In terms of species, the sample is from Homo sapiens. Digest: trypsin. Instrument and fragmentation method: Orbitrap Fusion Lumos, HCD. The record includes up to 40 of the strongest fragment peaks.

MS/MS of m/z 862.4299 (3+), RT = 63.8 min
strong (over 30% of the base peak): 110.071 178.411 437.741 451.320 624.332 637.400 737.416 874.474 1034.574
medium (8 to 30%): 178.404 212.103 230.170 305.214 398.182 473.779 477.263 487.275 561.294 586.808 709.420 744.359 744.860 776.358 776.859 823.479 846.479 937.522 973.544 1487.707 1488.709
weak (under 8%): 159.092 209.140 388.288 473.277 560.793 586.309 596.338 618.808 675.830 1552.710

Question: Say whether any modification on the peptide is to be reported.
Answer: Reportable modification: yes; a TMTpro tag on the N-terminus, oxidation on M7 and a TMTpro tag on K16.

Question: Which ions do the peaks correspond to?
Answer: y1 451.320, y2 637.400, y3 823.479, y4 937.522, y5 1034.574, b2 477.263, b3 624.332, b4 737.416, b5 874.474, b5++ 437.741, b6 973.544, b6++ 487.275, b7++ 560.793, b11++ 776.358, b11-CH4SO 1487.707, a3 596.338, a4 709.420, a5 846.479, PN internal 212.103, PNW internal 398.182, immonium H 110.071, immonium W 159.092, whole tag 305.214, b7++ iso1 561.294, b11-CH4SO iso1 1488.709

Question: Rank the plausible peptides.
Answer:
1) [+304.2071]-GDFIHVM[+15.9949]DNSDPNWWK[+304.2071] [99%]

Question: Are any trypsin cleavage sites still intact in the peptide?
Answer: None.

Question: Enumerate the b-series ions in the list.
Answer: b2, b3, b4, b5, b6, b7 and b11.